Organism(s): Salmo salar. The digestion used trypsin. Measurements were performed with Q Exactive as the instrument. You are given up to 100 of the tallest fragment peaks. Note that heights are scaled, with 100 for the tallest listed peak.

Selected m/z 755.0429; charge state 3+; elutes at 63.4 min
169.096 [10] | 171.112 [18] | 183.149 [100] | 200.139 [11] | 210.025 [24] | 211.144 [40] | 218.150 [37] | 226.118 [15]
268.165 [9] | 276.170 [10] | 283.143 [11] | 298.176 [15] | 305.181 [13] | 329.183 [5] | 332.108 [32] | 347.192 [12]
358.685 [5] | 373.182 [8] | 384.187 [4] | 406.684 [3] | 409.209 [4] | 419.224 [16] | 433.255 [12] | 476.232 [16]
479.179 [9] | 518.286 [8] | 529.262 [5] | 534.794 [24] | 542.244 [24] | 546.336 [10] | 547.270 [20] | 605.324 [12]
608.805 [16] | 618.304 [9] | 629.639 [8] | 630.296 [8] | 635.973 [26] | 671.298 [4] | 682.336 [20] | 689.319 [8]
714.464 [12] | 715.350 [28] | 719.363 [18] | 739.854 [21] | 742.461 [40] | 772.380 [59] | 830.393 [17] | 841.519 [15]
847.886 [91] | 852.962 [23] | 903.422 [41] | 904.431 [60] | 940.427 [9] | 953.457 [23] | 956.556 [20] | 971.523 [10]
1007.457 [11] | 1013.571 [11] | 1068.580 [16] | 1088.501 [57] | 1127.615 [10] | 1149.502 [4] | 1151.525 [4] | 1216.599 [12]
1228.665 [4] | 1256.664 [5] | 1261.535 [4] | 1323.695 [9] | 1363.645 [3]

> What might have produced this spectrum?
YIRLPVVDGNEC[+57.0215]QNSVNSAK (99%)

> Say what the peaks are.
200.139 y2-18; 218.150 y2; 305.181 y3; 419.224 y4; 433.255 b3; 518.286 y5; 546.336 b4; 605.324 y6; 714.464 a6; 719.363 y7; 742.461 b6; 830.393 y8-17; 841.519 b7; 956.556 b8; 1007.457 y9; 1013.571 b9; 1127.615 b10; 1228.665 a11; 1256.664 b11

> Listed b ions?
b3, b4, b6, b7, b8, b9, b10 and b11.

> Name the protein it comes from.
complement subcomponent C1r (c1r, A0ABM3DC40), residues 603 to 622.

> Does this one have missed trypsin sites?
Count: 1. Location: after R3.